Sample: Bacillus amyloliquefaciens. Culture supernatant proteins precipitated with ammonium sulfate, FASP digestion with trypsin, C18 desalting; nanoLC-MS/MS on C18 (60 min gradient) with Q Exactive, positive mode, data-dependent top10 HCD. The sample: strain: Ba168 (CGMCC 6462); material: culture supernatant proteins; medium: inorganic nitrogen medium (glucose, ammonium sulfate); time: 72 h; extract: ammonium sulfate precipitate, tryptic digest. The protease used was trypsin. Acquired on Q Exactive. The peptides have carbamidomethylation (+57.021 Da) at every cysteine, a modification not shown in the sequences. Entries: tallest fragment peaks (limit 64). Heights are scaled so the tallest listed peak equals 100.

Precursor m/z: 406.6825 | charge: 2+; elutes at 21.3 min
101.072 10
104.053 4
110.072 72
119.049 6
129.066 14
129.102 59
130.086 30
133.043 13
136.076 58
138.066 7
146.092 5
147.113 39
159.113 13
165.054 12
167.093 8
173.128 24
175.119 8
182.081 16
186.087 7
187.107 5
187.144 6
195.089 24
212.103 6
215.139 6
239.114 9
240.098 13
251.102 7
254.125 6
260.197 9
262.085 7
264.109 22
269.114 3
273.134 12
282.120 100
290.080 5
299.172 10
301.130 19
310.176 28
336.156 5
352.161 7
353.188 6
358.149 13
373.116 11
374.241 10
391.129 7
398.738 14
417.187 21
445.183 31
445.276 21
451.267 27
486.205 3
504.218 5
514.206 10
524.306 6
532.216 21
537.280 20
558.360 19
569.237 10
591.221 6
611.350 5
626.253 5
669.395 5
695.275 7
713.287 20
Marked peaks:
mz,ion
182.081,y1 +Y
269.114,y2 +S
569.237,y4 +HY
626.253,y5 +G
713.287,y6 +S
187.107,b2 +VS
251.102,y2-H2O
695.275,y6-H2O
159.113,a2
264.109,internal SGH-H2O
282.120,internal SGH
358.149,internal GHY
445.183,internal SGHY
110.072,immonium H
136.076,immonium Y
Candidates:
1. VSGHYSY	99%
Mass error: +0.5 ppm; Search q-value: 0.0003; Precursor neutral mass: 811.350 Da; Residues the ladder does not order: H4-Y5